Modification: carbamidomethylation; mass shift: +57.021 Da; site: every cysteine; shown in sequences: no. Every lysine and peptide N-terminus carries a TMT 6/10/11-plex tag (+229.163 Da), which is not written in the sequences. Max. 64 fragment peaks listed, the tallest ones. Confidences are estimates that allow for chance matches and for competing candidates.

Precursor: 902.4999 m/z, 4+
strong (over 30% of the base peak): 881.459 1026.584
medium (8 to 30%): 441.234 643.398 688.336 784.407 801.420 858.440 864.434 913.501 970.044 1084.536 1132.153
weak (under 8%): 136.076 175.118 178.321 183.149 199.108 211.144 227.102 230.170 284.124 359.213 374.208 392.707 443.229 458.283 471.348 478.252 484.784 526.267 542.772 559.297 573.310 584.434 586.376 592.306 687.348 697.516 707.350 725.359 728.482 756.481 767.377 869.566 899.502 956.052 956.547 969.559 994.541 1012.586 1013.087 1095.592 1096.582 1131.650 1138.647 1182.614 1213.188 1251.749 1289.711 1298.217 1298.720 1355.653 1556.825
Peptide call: EVDDLGPEVGDIKIIPLYSTLPPQQQQR (0.99)
Calculated mass: 3605.9711 Da
Precursor error: -0.2 ppm
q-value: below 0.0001
From protein: ATP-dependent RNA helicase DHX15 (DHX15, O43143)
Taxon: Homo sapiens
Observed mass: 3605.970 Da
Labelled peaks:
mz,ion
136.076,Imm-Y
175.118,y1
183.149,internal IP-CO
199.108,internal PE-CO
211.144,internal IP
227.102,internal PE
230.170,intact tag
284.124,internal GPE
359.213,b1
374.208,internal PLY
392.707,y6^2+
441.234,y7^2+
458.283,b2
471.348,internal IK
559.297,y4
573.310,b3
584.434,internal IKI
586.376,internal DIK
643.398,internal GDIK
687.348,y5
688.336,b4
697.516,internal IKII
707.350,internal PPQQQQ
767.377,y6-NH3
784.407,y6
801.420,b5
858.440,b6
864.434,y7-NH3
881.459,y7
913.501,b13^2+
970.044,b14^2+
994.541,y8
1026.584,b15^2+
1084.536,b8
1095.592,y9
1131.650,b17^2+
1132.153,b17^2+ 13C
1182.614,y10
1213.188,b18^2+
1298.217,b20-H2O^2+
1298.720,b20-NH3^2+
1355.653,b11

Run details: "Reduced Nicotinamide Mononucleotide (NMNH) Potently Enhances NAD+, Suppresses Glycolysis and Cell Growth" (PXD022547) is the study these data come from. This one is from Homo sapiens. Conditions of this sample: material: cultured cells. Digestion of the proteins employed trypsin. Instrument: Orbitrap Fusion Lumos, HCD.